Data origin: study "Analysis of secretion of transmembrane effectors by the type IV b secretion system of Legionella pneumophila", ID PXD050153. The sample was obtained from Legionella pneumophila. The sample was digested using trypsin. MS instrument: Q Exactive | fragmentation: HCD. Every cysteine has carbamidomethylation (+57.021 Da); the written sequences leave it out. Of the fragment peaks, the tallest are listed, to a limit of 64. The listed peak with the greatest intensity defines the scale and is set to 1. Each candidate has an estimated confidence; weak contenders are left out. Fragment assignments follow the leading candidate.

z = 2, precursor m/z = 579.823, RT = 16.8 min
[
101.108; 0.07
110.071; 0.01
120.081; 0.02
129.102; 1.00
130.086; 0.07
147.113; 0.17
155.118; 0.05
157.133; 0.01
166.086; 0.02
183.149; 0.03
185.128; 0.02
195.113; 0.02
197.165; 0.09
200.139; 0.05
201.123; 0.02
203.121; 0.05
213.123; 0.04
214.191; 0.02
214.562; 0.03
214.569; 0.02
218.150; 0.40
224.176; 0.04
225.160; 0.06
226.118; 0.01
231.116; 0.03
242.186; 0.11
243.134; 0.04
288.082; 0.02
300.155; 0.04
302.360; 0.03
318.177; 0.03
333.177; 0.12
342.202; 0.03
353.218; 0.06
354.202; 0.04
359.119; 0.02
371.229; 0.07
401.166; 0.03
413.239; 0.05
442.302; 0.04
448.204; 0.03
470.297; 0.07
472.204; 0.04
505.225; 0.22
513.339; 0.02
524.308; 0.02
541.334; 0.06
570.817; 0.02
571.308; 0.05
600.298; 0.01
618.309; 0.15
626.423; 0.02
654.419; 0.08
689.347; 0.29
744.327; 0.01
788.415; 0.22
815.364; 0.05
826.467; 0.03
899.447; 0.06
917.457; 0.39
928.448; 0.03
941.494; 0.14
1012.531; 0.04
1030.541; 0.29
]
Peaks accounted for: 147.113 y1, 218.150 y2, 333.177 y3, 448.204 y4, 505.225 y5, 618.309 y6, 689.347 y7, 788.415 y8, 917.457 y9, 1030.541 y10, 242.186 b2, 371.229 b3, 470.297 b4, 541.334 b5, 654.419 b6, 826.467 b8, 941.494 b9, 1012.531 b10, 129.102 y1-H2O, 130.086 y1-NH3, 200.139 y2-H2O, 201.123 y2-NH3, 600.298 y6-H2O, 899.447 y9-H2O, 224.176 b2-H2O, 225.160 b2-NH3, 353.218 b3-H2O, 354.202 b3-NH3, 524.308 b5-NH3, 101.108 a1, 214.191 a2, 442.302 a4, 513.339 a5, 626.423 a6, 570.817 p-H2O²⁺, 571.308 p-NH3²⁺, 157.133 int AI-CO, 185.128 int AI, 243.134 int LE, 288.082 int GDD, 300.155 int EVA, 342.202 int LEV, 359.119 int GDDA, 401.166 int IGDD, 413.239 int LEVA
Sequence: KLEVAIGDDAK (prob. 99%)
Mods: none
Theoretical neutral mass: 1157.6292 Da
Source protein: Type 4 apparatus protein DotY (dotY, Q5ZYR7)
Location: 104-114
Species: Legionella pneumophila